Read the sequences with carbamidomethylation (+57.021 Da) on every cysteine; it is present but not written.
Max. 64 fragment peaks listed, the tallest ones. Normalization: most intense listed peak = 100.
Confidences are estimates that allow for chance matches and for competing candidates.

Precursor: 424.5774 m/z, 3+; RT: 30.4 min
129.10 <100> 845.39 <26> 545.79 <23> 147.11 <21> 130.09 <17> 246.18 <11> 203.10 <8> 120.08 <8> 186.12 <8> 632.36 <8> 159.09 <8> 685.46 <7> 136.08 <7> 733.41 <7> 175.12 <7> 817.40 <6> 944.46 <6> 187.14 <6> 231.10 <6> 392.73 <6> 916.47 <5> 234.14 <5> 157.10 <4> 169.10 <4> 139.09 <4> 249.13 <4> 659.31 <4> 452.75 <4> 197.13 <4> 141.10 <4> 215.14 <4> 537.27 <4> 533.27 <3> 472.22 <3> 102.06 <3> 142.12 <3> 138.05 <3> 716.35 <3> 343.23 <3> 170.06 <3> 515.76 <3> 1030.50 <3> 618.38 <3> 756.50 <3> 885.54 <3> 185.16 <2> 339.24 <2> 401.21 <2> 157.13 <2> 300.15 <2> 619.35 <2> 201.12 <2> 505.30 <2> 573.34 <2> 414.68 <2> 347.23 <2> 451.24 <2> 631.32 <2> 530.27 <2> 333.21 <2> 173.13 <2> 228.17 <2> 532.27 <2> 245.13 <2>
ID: GVTEEAPLKLSK
ID confidence: firm, 99%
Alternatives: none close
Intensity explained: 41%
Bonds covered: 7 of 11
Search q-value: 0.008
Cleavage: one end was not made by the enzyme
Stretches of unproven order: G1-V2, T3-E4, P7-K9
Labelled peaks: imm(E) 102.06 | a2 129.10 | y1-NH3 130.09 | b2-H2O 139.09 | y1 147.11 | b2 157.10 | y2 234.14 | int PLK 339.24 | y6++ 343.23 | y3 347.23 | y6 685.46 | y7 756.50 | y8 885.54

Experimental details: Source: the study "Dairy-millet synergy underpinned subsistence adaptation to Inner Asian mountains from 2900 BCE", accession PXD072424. Sample conditions: organism: Homo sapiens; material: dental calculus; extract: EDTA demineralization, FASP tryptic digest. Proteolytic enzyme: trypsin. Run on Q Exactive HF.